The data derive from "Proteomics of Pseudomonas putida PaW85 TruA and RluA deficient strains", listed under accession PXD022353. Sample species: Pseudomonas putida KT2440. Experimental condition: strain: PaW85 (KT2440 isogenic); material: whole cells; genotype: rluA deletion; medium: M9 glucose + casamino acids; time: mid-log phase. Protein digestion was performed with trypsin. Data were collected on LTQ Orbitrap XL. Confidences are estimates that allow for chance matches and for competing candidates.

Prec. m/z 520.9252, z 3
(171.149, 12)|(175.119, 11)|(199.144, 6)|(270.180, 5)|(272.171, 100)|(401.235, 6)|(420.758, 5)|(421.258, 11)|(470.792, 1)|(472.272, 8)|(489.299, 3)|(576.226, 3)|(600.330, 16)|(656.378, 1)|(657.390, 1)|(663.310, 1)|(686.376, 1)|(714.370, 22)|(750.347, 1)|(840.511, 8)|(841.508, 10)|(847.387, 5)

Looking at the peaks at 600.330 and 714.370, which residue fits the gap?
The observed gap, 114.040, agrees with the residue mass of asparagine (N), 114.043.

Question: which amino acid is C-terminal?
Residue: arginine (R).

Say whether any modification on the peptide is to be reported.
Nope.

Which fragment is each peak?
175.119 y1
272.171 y2
663.310 y5
750.347 y6
847.387 y7
401.235 b3
472.272 b4
600.330 b5
714.370 b6
686.376 a6
576.226 PSEFD internal

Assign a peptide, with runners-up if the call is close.
RLMAQNPSEFDPR, probability 99%

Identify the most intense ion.
m/z 272.171 = y2; the last 2 residues (PR), charge 1+.

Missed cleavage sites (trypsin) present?
Yes; the enzyme missed 1, after R1.